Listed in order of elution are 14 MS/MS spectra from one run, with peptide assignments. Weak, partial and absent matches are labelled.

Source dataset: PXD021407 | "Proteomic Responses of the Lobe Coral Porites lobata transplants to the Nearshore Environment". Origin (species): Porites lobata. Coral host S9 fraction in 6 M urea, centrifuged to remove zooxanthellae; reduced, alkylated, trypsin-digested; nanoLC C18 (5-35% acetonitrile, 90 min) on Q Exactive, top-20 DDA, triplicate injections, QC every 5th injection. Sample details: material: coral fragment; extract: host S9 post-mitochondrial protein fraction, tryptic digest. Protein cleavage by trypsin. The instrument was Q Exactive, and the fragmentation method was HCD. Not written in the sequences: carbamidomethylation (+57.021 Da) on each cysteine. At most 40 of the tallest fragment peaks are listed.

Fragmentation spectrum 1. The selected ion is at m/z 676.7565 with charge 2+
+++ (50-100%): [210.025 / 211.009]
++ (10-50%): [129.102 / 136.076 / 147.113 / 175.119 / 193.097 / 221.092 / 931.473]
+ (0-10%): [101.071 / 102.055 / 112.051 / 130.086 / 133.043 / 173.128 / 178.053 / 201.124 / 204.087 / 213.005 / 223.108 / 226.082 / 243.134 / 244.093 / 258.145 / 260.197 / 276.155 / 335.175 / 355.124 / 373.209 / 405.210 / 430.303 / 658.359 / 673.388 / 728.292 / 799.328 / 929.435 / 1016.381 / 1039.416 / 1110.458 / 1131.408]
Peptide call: GYDGCACYEEK via the M+1 peak (confidence 90%)
Modified residues: only the fixed ones; Molecular formula: C55H78N14O22S2; Observed mass: 1351.498 Da (M+1 peak)
Peaks accounted for: 102.055 -> immonium E | 129.102 -> y1-18 | 130.086 -> y1-17 | 133.043 -> immonium C(cam) | 136.076 -> immonium Y | 147.113 -> y1 | 193.097 -> a2 | 221.092 -> b2 | 258.145 -> y2-18 | 276.155 -> y2 | 728.292 -> y5 | 799.328 -> y6 | 1016.381 -> y8 | 1131.408 -> y9

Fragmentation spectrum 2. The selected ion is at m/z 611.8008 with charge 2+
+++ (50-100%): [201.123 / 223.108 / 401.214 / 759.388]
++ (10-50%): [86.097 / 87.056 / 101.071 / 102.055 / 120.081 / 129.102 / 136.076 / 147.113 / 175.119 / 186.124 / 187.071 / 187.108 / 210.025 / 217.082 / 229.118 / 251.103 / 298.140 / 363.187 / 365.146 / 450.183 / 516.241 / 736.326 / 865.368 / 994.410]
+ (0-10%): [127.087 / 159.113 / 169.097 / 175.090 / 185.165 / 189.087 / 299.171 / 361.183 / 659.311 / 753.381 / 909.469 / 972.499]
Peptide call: unassigned
Observed mass: 1221.587 Da

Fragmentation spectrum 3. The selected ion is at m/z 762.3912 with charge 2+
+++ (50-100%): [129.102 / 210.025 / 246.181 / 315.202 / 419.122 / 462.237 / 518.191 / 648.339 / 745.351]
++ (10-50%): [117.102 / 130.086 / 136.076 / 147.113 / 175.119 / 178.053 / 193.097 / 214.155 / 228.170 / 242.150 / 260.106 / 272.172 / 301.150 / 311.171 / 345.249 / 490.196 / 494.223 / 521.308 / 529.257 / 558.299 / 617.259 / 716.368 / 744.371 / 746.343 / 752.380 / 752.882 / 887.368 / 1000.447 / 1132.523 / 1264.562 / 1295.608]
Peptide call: QLGYSSAVSAPQSAR via the M+2 peak (confidence 45%) / KVTGFTNAEEEAVK via the M+1 peak (confidence 20%)
More than one peptide fits the precursor and some of the fragments.
Observed mass: 1522.768 Da (M+2 peak)
Peaks accounted for under the best match: 136.076 -> immonium Y | 175.119 -> y1 | 214.155 -> a2 | 242.150 -> b2 | 462.237 -> b4 | 558.299 -> y5 | 716.368 -> y7 | 752.380 -> precursor-18^2+ | 752.882 -> precursor-18^2+ iso1

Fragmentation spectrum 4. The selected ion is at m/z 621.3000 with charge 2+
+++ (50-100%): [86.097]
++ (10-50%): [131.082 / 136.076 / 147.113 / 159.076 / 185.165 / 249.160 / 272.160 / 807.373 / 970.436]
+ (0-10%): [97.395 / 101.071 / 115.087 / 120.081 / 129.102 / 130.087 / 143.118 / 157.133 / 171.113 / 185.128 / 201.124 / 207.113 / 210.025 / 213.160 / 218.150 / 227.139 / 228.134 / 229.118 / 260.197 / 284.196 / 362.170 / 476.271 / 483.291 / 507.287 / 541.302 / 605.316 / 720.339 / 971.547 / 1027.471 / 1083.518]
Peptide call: unidentified
Observed mass: 1240.585 Da

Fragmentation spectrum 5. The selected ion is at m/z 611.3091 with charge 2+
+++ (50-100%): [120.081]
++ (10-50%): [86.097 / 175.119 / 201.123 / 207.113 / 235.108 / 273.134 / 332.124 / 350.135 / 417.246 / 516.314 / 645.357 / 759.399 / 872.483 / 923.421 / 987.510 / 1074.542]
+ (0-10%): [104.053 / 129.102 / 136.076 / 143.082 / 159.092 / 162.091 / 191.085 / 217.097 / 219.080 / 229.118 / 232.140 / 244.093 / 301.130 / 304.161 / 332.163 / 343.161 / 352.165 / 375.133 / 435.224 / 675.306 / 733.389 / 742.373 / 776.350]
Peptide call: no peptide assigned
Observed mass: 1220.604 Da

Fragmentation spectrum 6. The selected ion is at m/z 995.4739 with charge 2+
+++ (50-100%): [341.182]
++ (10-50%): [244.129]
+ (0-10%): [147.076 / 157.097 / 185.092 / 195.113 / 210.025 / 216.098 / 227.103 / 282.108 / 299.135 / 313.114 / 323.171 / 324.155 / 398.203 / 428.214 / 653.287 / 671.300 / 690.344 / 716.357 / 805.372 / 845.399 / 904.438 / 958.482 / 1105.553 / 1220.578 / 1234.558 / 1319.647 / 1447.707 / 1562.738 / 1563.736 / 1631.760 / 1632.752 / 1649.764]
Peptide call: NTTVGKDELFDVQDSPPQ (confidence 99%)
Modified residues: none; Molecular formula: C85H132N22O33; Error: +0.3 ppm; Observed mass: 1988.933 Da; Specificity: one end was not made by the enzyme
Peaks accounted for: 147.076 -> y1 | 157.097 -> VG internal | 185.092 -> SP internal | 195.113 -> PP internal | 216.098 -> b2 | 227.103 -> y2-17 | 244.129 -> y2 | 299.135 -> b3-18 | 323.171 -> y3-18 | 324.155 -> y3-17 | 341.182 -> y3 | 398.203 -> b4-18 | 428.214 -> y4 | 653.287 -> y6-18 | 671.300 -> y6 | 716.357 -> b7 | 845.399 -> b8 | 958.482 -> b9 | 1105.553 -> b10 | 1220.578 -> b11 | 1319.647 -> b12 | 1447.707 -> b13 | 1562.738 -> b14 | 1563.736 -> b14 iso1 | 1631.760 -> b15-18 | 1632.752 -> b15-17 | 1649.764 -> b15

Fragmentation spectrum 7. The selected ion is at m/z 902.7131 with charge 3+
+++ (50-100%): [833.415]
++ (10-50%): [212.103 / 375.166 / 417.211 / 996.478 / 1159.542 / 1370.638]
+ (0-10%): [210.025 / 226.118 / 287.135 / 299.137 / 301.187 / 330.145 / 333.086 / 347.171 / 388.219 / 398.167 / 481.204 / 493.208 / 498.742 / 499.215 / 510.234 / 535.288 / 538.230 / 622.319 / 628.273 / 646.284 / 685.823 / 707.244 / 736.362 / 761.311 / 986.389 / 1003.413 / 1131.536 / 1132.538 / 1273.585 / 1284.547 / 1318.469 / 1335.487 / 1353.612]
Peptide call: DGPQTFDNQN[Deamidated]GCPNYYPNSFSGPK via the M+1 peak (confidence 85%)
Modified residues: deamidation on N10; Molecular formula: C117H161N31O42S; Observed mass: 2705.117 Da (M+1 peak)
Peaks accounted for: 212.103 -> PN internal | 226.118 -> PQ internal | 299.137 -> PNS internal | 301.187 -> y3 | 333.086 -> N[Deamidated]GC internal | 375.166 -> PNY internal | 388.219 -> y4 | 398.167 -> b4 | 417.211 -> y8^2+ | 481.204 -> b5-18 | 498.742 -> y9^2+ | 499.215 -> b5 | 535.288 -> y5 | 538.230 -> PNYY internal | 622.319 -> y6 | 628.273 -> b6-18 | 646.284 -> b6 | 685.823 -> y12^2+ | 736.362 -> y7 | 761.311 -> b7 | 833.415 -> y8 | 986.389 -> b9-17 | 996.478 -> y9 | 1003.413 -> b9 | 1159.542 -> y10 | 1273.585 -> y11 | 1318.469 -> b12-17 | 1335.487 -> b12 | 1353.612 -> y12-17 | 1370.638 -> y12

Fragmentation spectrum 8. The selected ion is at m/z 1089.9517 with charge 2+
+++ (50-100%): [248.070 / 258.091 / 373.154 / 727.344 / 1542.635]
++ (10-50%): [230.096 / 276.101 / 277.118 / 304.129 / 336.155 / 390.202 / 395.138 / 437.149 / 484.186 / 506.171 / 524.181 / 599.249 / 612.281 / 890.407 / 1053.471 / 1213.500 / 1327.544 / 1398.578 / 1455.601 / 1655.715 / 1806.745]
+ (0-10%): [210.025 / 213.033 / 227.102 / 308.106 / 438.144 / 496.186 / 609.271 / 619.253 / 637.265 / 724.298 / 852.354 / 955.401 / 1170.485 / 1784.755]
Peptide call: SCFELSGANCYYKPEPCP (confidence 99%)
Modified residues: only the fixed ones; Molecular formula: C94H135N23O31S3; Error: +1.5 ppm; Observed mass: 2177.889 Da; Specificity: one end was not made by the enzyme
Peaks accounted for: 227.102 -> PE internal | 248.070 -> b2 | 258.091 -> y2-18 | 276.101 -> y2 | 277.118 -> FE internal | 308.106 -> CF internal | 373.154 -> y3 | 390.202 -> FEL internal | 395.138 -> b3 | 437.149 -> CFE internal | 438.144 -> NCY internal | 484.186 -> y4-18 | 496.186 -> a4 | 506.171 -> b4-18 | 524.181 -> b4 | 599.249 -> y5 | 609.271 -> a5 | 619.253 -> b5-18 | 637.265 -> b5 | 724.298 -> b6 | 727.344 -> y6 | 852.354 -> b8 | 890.407 -> y7 | 1053.471 -> y8 | 1213.500 -> y9 | 1327.544 -> y10 | 1398.578 -> y11 | 1455.601 -> y12 | 1542.635 -> y13 | 1655.715 -> y14 | 1784.755 -> y15 | 1806.745 -> b15

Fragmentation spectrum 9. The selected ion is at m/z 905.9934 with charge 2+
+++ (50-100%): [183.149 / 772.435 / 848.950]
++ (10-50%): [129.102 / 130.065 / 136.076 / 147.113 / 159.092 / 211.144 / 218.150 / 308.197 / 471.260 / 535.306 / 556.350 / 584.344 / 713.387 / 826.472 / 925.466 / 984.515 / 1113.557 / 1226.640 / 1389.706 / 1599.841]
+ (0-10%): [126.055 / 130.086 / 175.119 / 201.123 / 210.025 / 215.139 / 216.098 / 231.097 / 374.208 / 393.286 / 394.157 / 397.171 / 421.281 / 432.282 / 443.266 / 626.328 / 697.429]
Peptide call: IPPLYLEPDPGWTLAK via the M+1 peak (confidence 99%)
Modified residues: none; Molecular formula: C88H132N18O23; Observed mass: 1809.972 Da (M+1 peak)
Peaks accounted for: 129.102 -> y1-18 | 130.086 -> y1-17 | 136.076 -> immonium Y | 147.113 -> y1 | 159.092 -> immonium W | 183.149 -> a2 | 201.123 -> y2-17 | 211.144 -> b2 | 215.139 -> TL internal | 218.150 -> y2 | 308.197 -> b3 | 374.208 -> PLY internal | 393.286 -> a4 | 421.281 -> b4 | 432.282 -> y4 | 471.260 -> PPLY internal | 556.350 -> a5 | 584.344 -> b5 | 626.328 -> PGWTLA internal | 697.429 -> b6 | 713.387 -> PPLYLE internal | 772.435 -> y7 | 826.472 -> b7 | 848.950 -> y15^2+ | 984.515 -> y9 | 1113.557 -> y10 | 1226.640 -> y11 | 1389.706 -> y12 | 1599.841 -> y14

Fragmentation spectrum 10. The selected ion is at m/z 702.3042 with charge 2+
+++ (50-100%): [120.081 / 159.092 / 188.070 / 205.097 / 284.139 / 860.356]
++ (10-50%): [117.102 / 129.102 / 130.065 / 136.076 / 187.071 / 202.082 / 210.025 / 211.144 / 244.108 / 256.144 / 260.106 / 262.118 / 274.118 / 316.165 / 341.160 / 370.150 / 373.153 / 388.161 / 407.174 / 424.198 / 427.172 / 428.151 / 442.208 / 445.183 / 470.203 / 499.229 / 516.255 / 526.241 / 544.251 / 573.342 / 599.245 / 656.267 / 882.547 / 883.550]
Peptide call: NSWGVPWGEEGW (confidence 99%)
Modified residues: none; Molecular formula: C66H82N16O19; Error: -0.3 ppm; Observed mass: 1402.594 Da; Specificity: one end was not made by the enzyme
Peaks accounted for: 159.092 -> immonium W | 187.071 -> GE internal | 202.082 -> b2 | 205.097 -> y1 | 244.108 -> y2-18 | 256.144 -> PW-28 internal | 262.118 -> y2 | 274.118 -> SW internal | 284.139 -> PW internal | 341.160 -> PWG internal | 370.150 -> b3-18 | 373.153 -> y3-18 | 388.161 -> b3 | 427.172 -> b4-18 | 445.183 -> b4 | 470.203 -> PWGE internal | 516.255 -> a5 | 526.241 -> b5-18 | 544.251 -> b5 | 599.245 -> PWGEE internal | 656.267 -> PWGEEG internal | 860.356 -> y7

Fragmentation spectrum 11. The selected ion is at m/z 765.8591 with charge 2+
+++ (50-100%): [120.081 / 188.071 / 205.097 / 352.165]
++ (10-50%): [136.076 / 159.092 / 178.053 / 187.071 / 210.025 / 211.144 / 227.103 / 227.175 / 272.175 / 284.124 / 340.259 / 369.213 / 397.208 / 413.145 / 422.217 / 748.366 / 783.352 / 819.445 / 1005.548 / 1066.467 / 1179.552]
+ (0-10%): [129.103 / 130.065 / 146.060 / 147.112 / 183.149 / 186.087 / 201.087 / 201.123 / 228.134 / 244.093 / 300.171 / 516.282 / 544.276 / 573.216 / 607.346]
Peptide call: AEGGEEPLPEGIFW (confidence 90%)
Modified residues: none; Molecular formula: C71H99N15O23; Error: -0.1 ppm; Observed mass: 1529.704 Da; Specificity: one end was not made by the enzyme
Peaks accounted for: 120.081 -> immonium F | 159.092 -> immonium W | 183.149 -> PL-28 internal | 187.071 -> EG internal | 201.087 -> b2 | 205.097 -> y1 | 211.144 -> PL internal | 227.103 -> EP internal | 244.093 -> EGG internal | 284.124 -> PEG internal | 352.165 -> y2 | 397.208 -> LPEG internal | 544.276 -> PEGIF internal | 573.216 -> b6 | 607.346 -> PLPEGI internal | 748.366 -> y6 | 783.352 -> b8 | 1066.467 -> b11 | 1179.552 -> b12

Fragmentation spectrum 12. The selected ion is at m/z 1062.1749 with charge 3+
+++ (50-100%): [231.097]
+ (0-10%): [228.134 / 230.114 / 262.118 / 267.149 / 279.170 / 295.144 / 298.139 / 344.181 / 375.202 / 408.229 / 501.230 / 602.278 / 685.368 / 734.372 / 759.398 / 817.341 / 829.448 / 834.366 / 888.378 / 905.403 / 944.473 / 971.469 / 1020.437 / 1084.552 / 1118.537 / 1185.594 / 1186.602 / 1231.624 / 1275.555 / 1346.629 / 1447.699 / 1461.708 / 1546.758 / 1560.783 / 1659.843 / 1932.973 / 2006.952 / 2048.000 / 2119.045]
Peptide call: NIGDTTTMADSSVVDTLFENRPNVNFLPD via the M+2 peak (confidence 90%)
Modified residues: none; Molecular formula: C136H212N36O50S; Observed mass: 3183.503 Da (M+2 peak)
Peaks accounted for: 228.134 -> b2 | 231.097 -> y2 | 262.118 -> NF internal | 267.149 -> b3-18 | 344.181 -> y3 | 375.202 -> NFL internal | 501.230 -> b5 | 602.278 -> b6 | 685.368 -> PNVNFL internal | 817.341 -> b8-17 | 834.366 -> b8 | 888.378 -> b9-17 | 905.403 -> b9 | 1020.437 -> b10 | 1185.594 -> y10 | 1186.602 -> y10 iso1 | 1275.555 -> b13-18 | 1346.629 -> b25^2+ | 1461.708 -> y12

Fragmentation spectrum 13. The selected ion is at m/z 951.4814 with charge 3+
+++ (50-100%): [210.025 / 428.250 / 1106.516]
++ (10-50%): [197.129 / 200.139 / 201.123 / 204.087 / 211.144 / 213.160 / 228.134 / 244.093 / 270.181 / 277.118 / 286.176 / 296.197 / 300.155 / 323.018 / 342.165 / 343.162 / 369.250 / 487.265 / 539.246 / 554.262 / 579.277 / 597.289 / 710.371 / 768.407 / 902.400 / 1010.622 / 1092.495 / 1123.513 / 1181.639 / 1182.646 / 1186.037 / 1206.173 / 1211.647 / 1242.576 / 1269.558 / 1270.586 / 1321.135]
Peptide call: ILVVQEEQYELTPVEVAFDEMQNK via the M+1 peak (confidence 25%)
Observed mass: 2851.422 Da (M+1 peak)
Peaks accounted for: none made

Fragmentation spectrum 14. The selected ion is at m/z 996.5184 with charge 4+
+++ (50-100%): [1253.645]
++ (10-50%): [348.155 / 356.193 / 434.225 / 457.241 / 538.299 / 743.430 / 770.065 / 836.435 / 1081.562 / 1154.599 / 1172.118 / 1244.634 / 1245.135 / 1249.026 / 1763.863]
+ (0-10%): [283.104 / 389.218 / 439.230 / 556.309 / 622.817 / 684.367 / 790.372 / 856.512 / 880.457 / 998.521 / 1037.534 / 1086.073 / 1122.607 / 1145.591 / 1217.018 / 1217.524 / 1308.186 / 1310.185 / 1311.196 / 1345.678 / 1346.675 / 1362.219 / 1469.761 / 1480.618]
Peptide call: NLQTVQSQVTYTLPTPTQEALAQAFEHEIPLVGTEK via the M+1 peak (confidence 90%)
Modified residues: none; Molecular formula: C177H281N45O59; Observed mass: 3982.044 Da (M+1 peak)
Peaks accounted for: 348.155 -> AFE internal | 356.193 -> b3 | 434.225 -> y4 | 439.230 -> b4-18 | 457.241 -> b4 | 538.299 -> b5-18 | 556.309 -> b5 | 684.367 -> b6 | 743.430 -> y7 | 770.065 -> y21^3+ | 856.512 -> y8 | 998.521 -> b9 | 1081.562 -> b10-18 | 1122.607 -> y10 | 1145.591 -> y21-18^2+ | 1154.599 -> y21^2+ | 1244.634 -> b11-18 | 1245.135 -> y23-17^2+ | 1253.645 -> y23^2+ | 1310.185 -> y24^2+ | 1345.678 -> b12-18 | 1346.675 -> b12-18 iso1 | 1469.761 -> y13